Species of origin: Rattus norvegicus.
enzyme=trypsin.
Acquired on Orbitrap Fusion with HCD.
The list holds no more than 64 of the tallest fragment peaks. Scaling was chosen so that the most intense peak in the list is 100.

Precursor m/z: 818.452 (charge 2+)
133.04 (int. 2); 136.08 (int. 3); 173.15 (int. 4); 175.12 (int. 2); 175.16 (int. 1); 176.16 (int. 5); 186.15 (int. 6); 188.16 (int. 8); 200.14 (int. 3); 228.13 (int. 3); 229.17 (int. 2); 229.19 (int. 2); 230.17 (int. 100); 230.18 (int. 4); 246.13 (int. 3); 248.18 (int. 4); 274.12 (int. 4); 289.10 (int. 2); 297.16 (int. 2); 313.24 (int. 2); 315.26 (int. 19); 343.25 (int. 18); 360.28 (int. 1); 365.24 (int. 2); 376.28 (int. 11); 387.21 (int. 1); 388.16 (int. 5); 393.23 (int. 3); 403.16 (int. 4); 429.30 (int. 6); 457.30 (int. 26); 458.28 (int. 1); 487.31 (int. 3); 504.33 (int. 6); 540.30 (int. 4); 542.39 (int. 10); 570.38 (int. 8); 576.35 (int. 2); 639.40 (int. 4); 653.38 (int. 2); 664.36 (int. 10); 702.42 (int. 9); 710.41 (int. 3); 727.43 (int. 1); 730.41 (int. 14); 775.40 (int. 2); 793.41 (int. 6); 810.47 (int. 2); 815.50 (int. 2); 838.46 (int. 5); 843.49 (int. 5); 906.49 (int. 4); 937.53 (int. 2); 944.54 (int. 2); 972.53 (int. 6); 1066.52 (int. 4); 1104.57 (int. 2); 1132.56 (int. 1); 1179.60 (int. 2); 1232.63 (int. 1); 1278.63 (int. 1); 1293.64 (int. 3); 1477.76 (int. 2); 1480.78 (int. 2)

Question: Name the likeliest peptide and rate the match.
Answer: [TMT6plex]-INLC[Carbamidomethyl]LEC[Carbamidomethyl]QK[TMT6plex]
Probability correct: 99%

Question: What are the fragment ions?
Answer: 133.04 (Imm-C(cam)) | 200.14 (int(NL-CO)) | 228.13 (int(NL)) | 230.17 (whole tag) | 246.13 (int(LC[Carbamidomethyl]-CO)) | 274.12 (int(LC[Carbamidomethyl])) | 289.10 (int(C[Carbamidomethyl]Q)) | 315.26 (a1) | 343.25 (b1) | 376.28 (y1) | 387.21 (int(LC[Carbamidomethyl]L)) | 388.16 (int(NLC[Carbamidomethyl])) | 403.16 (int(C[Carbamidomethyl]LE)) | 429.30 (a2) | 457.30 (b2) | 487.31 (y2-NH3) | 504.33 (y2) | 542.39 (a3) | 570.38 (b3) | 664.36 (y3) | 702.42 (a4) | 730.41 (b4) | 775.40 (y4-H2O) | 793.41 (y4) | 815.50 (a5) | 843.49 (b5) | 906.49 (y5) | 944.54 (a6) | 972.53 (b6) | 1066.52 (y6) | 1104.57 (a7) | 1132.56 (b7) | 1179.60 (y7) | 1293.64 (y8)

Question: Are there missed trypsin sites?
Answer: None present.

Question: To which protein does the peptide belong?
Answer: Zinc finger FYVE domain-containing protein 1 (Zfyve1, D4A3T4), residues 97 to 105.